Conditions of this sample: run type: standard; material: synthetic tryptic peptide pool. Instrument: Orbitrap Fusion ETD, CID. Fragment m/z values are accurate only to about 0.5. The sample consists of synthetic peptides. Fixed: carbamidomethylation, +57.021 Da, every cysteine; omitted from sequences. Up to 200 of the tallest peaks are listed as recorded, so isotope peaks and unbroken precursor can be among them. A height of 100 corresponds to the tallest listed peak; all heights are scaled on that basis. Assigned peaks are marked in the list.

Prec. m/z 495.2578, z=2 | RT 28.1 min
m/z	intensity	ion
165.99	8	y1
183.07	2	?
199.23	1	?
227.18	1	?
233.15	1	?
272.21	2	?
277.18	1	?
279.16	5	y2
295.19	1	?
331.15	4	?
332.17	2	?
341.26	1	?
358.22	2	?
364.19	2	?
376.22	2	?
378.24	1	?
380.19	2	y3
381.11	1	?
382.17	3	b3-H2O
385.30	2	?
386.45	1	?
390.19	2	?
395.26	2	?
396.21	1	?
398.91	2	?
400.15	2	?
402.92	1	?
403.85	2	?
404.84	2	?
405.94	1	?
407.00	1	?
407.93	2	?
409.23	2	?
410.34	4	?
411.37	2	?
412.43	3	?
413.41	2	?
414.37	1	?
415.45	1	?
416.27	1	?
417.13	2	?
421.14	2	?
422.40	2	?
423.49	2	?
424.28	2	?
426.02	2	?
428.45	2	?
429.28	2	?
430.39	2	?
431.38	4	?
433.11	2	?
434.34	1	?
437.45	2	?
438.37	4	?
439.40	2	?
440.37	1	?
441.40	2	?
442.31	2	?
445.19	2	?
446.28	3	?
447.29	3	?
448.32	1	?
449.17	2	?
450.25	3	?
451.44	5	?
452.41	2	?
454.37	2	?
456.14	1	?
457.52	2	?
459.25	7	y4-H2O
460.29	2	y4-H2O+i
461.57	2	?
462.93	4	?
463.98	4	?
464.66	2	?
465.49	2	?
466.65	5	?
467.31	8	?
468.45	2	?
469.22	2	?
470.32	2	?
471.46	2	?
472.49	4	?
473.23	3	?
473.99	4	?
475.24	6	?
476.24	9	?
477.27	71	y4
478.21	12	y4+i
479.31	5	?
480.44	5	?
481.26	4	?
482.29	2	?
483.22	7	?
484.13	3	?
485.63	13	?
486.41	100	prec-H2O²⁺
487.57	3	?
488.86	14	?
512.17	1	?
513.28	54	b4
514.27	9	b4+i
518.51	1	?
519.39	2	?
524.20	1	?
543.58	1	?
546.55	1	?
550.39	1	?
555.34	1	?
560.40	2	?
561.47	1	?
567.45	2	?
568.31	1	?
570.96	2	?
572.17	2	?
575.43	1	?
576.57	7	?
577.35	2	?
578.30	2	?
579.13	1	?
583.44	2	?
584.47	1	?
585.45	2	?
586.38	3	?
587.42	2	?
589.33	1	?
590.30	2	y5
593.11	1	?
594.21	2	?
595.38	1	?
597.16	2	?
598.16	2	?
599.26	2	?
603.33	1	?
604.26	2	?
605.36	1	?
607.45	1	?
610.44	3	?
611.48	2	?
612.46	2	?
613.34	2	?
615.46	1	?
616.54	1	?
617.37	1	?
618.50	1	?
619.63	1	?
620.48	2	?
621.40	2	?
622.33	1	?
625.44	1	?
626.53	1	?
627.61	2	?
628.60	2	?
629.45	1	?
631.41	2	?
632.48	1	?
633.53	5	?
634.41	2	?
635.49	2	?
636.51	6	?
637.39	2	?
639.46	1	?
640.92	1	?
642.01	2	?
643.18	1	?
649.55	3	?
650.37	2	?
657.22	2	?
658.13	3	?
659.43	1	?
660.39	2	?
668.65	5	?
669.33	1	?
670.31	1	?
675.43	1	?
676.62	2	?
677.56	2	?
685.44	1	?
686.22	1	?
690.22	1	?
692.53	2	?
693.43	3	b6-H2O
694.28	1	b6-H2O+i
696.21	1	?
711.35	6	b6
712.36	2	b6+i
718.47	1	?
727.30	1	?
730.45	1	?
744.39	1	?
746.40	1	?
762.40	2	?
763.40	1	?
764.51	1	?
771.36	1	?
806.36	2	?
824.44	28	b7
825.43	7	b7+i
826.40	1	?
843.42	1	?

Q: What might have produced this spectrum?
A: DRQLPTLM[Oxidation]
Confidence in the match: confident

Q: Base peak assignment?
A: The signal at m/z 486.41 is annotated prec-H2O²⁺: the whole peptide after loss of water.

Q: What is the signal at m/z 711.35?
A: The ion b6 gives the peak at m/z 711.35; it corresponds to the first 6 residues (DRQLPT), charge 1+.

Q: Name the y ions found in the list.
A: y1, y2, y3, y4 and y5.

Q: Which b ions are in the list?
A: b4, b6 and b7.